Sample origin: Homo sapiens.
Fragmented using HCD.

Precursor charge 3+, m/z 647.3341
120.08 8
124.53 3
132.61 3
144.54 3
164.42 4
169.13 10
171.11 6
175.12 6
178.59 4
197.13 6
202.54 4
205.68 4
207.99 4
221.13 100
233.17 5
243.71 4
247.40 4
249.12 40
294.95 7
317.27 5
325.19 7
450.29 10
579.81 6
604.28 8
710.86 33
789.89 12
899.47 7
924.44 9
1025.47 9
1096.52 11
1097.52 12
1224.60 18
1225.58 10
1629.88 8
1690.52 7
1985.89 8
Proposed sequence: TFIGTPVQATNMNDFKR - 99%
Mods: none; Chemical formula: C85H134N24O26S; Intensity explained: 75%; Organism: Homo sapiens; Residues the ladder does not order: T1-F2, G4-T5, P6-V7, N11-D14, F15-K16
What each peak is: y1 175.12; y3 450.29; y7 924.44; y8 1025.47; y9 1096.52; y10 1224.60; y12^2+ 710.86; y14^2+ 789.89; b2 249.12; y10-NH3^2+ 604.28; a2 221.13; int(PV-CO) 169.13; int(IG) 171.11; int(PV) 197.13; int(PVQ) 325.19; imm. F 120.08; y9 13C 1097.52